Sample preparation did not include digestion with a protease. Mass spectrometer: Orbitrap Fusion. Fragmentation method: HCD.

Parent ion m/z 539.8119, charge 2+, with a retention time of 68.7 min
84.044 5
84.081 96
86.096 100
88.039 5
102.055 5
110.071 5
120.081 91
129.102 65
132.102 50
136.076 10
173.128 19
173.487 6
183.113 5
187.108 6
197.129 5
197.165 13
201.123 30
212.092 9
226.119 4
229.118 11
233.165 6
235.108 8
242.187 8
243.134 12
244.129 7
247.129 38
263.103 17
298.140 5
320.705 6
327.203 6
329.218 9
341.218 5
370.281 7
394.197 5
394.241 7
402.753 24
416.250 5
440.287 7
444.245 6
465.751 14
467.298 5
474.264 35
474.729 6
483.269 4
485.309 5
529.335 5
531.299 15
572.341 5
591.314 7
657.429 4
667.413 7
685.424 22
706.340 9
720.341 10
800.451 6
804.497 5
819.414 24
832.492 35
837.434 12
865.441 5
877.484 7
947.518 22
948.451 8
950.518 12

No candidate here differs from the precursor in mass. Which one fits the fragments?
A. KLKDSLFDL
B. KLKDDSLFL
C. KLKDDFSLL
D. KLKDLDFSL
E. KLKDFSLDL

A. Counting the matched b and y ions gives 13 for A, 9 for B, 8 for C, 8 for D and 10 for E.

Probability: 99%
Peak identities:
84.081  K-NH3 immonium
86.096  L/I immonium
88.039  D immonium
120.081  F immonium
132.102  y1
173.128  int. SL-CO
183.113  int. SL-H2O
201.123  int. SL
229.118  y2-H2O
235.108  int. FD-CO
242.187  b2
244.129  int. KD
247.129  y2
263.103  int. FD
370.281  b3
394.197  y3
444.245  int. LKDS
465.751  b8-NH3 2+
467.298  b4-H2O
474.264  b8 2+
485.309  b4
531.299  parent-NH3 2+
572.341  b5
657.429  a6
667.413  b6-H2O
685.424  b6
804.497  a7
832.492  b7
837.434  y7
947.518  b8
950.518  y8